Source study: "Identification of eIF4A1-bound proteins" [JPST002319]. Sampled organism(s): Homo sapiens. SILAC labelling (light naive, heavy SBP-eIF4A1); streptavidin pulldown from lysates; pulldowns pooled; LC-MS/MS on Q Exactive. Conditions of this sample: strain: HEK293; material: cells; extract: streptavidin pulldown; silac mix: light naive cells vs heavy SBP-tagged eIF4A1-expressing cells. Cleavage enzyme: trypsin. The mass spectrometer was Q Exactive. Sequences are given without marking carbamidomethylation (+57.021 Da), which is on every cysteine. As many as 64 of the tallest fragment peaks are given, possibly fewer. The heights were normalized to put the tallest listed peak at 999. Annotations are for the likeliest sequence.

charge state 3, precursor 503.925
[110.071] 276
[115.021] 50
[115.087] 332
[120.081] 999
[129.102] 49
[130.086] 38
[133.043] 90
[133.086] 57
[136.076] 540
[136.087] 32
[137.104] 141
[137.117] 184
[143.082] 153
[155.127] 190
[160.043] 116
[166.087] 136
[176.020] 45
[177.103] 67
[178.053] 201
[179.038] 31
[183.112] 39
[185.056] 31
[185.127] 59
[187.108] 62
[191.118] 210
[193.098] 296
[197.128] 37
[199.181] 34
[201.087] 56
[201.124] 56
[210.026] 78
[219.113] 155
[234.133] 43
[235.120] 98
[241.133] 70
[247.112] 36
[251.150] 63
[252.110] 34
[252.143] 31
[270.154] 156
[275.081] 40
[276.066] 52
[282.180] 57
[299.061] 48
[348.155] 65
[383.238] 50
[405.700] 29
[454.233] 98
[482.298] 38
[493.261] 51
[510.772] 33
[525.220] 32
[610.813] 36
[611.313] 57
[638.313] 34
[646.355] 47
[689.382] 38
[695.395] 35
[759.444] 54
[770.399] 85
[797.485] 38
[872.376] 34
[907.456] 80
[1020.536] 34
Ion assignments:
m/z 155.13: y1 +K[Label:13C(6)15N(2)]
m/z 270.15: y2 +D
m/z 383.24: y3 +I
m/z 770.40: y6 +NCI
m/z 907.46: y7 +H
m/z 454.23: y7++
m/z 1020.54: y8 +L
m/z 510.77: y8++
m/z 610.81: y10++ +AE
m/z 143.08: b2 +AA
m/z 137.12: y1-H2O
m/z 252.14: y2-H2O
m/z 115.09: a2
m/z 348.16: FAE internal
m/z 525.22: LHNC internal
m/z 110.07: imm(H)
m/z 120.08: imm(F)
m/z 133.04: imm(C(cam))
Putative peptide: AAFAELHNCIIDK[Label:13C(6)15N(2)]
Assignment confidence: 99%
PTMs: a heavy SILAC label on K13
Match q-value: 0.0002
Protein: SPATS2-like protein (SPATS2L, Q9NUQ6)
Observed mass: 1508.753 Da